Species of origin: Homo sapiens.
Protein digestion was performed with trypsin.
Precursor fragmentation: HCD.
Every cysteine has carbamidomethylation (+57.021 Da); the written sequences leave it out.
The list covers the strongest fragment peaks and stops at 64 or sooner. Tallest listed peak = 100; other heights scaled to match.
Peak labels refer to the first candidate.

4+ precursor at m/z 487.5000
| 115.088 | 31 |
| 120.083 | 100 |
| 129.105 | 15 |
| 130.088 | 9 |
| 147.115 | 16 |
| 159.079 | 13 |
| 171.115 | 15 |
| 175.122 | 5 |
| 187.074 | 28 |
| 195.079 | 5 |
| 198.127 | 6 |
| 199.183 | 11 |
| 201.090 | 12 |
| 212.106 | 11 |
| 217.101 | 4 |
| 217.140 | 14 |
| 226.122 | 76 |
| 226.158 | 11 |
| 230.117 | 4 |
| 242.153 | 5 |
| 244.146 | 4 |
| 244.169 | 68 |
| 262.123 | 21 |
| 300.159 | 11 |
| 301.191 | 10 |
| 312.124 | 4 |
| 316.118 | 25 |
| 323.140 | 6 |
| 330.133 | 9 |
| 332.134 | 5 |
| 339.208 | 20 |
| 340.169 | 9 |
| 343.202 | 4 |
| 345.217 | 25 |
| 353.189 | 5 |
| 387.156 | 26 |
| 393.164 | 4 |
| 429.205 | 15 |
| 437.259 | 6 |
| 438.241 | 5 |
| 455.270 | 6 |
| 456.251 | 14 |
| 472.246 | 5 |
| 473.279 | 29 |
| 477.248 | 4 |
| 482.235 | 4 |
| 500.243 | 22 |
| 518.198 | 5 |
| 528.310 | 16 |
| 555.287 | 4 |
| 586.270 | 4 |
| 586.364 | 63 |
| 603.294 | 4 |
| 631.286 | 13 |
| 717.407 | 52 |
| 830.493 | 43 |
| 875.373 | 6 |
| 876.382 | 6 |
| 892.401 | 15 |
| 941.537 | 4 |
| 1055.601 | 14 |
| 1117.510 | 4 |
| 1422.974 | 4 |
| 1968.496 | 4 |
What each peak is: y1+ at 147.115; y2+ at 244.169; y3+ at 345.217; y4+ at 473.279; y5+ at 586.364; y6+ at 717.407; y7+ at 830.493; y9+ at 1055.601; y9++ at 528.310; b2+ at 171.115; b3+ at 300.159; b4+ at 429.205; b5+ at 500.243; b6+ at 631.286; b8+ at 892.401; b10+ at 1117.510; y1-H2O+ at 129.105; y1-NH3+ at 130.088; y2-H2O+ at 226.158; y4-H2O+ at 455.270; y4-NH3+ at 456.251; b5-H2O+ at 482.235; b8-NH3+ at 875.373; a5+ at 472.246; a6+ at 603.294; GE-CO internal at 159.079; GE internal at 187.074; PQ-CO internal at 198.127; EA internal at 201.090; NP internal at 212.106; PQ internal at 226.122; QT internal at 230.117; QL internal at 242.153; FN internal at 262.123; EEA-H2O internal at 312.124; GEE internal at 316.118; EEA internal at 330.133; EAM internal at 332.134; PQL internal at 339.208; NPQ internal at 340.169; IQT internal at 343.202; GEEA internal at 387.156; MFN internal at 393.164; immonium F at 120.083; b8-NH3+ isotope at 876.382
Proposed sequence: IGEEAMFNPQLMIQTPK (high, 90%)
Error: +3.5 ppm | Share of listed intensity explained: 87% | Measured neutral mass: 1945.971 Da